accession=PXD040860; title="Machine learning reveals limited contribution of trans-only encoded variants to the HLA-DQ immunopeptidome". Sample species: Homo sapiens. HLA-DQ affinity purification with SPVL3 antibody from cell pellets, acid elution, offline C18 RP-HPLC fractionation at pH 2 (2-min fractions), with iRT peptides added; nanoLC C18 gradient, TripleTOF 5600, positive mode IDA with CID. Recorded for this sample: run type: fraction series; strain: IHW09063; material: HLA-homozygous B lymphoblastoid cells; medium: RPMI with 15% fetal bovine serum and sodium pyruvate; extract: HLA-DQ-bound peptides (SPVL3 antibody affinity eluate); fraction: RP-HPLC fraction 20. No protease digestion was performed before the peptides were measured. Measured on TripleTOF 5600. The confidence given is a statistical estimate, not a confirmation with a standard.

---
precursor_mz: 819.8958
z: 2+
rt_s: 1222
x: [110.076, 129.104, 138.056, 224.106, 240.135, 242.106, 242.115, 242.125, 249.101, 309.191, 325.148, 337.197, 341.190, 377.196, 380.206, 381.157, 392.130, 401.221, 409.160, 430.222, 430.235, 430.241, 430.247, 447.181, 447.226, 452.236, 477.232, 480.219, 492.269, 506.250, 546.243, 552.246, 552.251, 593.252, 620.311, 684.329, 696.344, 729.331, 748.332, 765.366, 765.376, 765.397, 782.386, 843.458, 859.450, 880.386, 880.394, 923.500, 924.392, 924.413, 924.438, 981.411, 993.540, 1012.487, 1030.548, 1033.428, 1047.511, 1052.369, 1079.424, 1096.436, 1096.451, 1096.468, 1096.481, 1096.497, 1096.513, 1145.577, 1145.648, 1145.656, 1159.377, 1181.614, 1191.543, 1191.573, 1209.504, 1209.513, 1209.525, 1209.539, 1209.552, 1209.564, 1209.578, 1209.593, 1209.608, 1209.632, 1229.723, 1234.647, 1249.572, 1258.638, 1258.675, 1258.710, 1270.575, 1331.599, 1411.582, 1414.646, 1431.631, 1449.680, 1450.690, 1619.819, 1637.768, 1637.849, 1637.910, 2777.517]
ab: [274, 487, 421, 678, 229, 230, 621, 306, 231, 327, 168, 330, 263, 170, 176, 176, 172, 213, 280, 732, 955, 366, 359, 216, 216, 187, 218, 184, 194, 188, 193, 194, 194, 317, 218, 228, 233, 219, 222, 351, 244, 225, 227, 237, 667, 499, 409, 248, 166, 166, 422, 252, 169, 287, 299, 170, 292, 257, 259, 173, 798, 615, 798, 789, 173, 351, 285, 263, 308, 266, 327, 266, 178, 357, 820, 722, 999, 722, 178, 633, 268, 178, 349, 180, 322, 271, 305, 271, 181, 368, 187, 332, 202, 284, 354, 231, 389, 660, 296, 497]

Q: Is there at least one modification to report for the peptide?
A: No reportable modification.

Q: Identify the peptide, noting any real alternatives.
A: GDIHENVDTDLPGSLG [very high, 99%]

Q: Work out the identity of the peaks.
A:
  430.24 y5+
  552.25 b5+
  748.33 b7-NH3+
  765.37 b7+
  782.39 b15++
  880.39 b8+
  981.41 b9+
  1079.42 b10-NH3+
  1096.45 b10+
  1191.54 b11-H2O+
  1209.54 b11+
  1449.68 y14-NH3+
  1450.69 b14+

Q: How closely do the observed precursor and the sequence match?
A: The theoretical value, m/z 819.8839, yields a relative error of +14.5 ppm.

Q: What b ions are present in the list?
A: b5, b7, b8, b9, b10, b11, b14 and b15.

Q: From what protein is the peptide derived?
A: Jupiter microtubule associated homolog 1 (JPT1, Q9UK76), residues 102 to 117.

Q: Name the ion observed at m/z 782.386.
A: m/z 782.386 is b15++: the first 15 residues (GDIHENVDTDLPGSL), charge 2+.